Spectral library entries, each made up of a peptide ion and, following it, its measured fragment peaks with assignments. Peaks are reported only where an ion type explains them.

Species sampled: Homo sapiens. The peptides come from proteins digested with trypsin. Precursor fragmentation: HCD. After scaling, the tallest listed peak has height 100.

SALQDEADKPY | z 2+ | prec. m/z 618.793
101.071	29	imm Q
102.055	10	imm E
131.082	48	a2
136.076	27	imm Y
141.066	8	b2-H2O
159.076	68	b2
244.166	31	a3
254.151	11	b3-H2O
272.160	26	b3
279.134	100	y2
315.166	8	int(ADK)
316.113	12	int(DEA)
357.177	17	int(LQD)
373.137	12	int(QDE)
407.230	27	y3
431.142	23	int(DEAD)
474.209	19	y8-H2O 2+
483.215	9	y8 2+
522.257	19	y4
593.295	24	y5
704.324	13	y6-H2O
722.334	20	y6
837.361	54	y7
948.394	25	y8-NH3
965.420	27	y8
1078.497	9	y9
Reliability: 99%

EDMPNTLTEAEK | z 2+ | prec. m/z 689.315
102.055	19	a1
104.053	42	imm M
129.102	51	y1-H2O
130.086	16	y1-NH3
147.113	32	y1
217.082	15	a2
227.066	27	b2-H2O
245.077	70	b2
276.154	10	y2
313.150	16	int(PNT)
347.191	13	y3
444.225	11	y8-H2O 2+
458.224	10	y4-H2O
492.751	31	y9-H2O 2+
493.246	22	y9-NH3 2+
501.758	48	y9 2+
577.281	26	y5
791.411	36	y7
905.451	15	y8
984.492	12	y9-H2O
1002.508	100	y9
1116.512	9	y10-NH3
Reliability: 99%

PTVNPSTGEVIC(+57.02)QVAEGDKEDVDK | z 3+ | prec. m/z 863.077
101.071	16	imm Q
129.102	27	y1-H2O
130.086	14	y1-NH3
133.043	37	imm C(cam)
147.112	20	y1
171.113	26	a2
181.097	25	b2-H2O
199.108	31	b2
262.139	20	y2
280.165	26	b3-H2O
298.176	20	b3
361.209	15	y3
367.197	14	y6 2+
412.218	53	b4
476.236	18	y4
883.411	18	b9
982.477	24	b10
1034.459	16	y9
1088.504	100	y20 2+
1105.506	61	y10
1315.623	22	y12-NH3
1492.650	21	y13
1605.738	20	y14
1704.792	14	y15
Reliability: 99%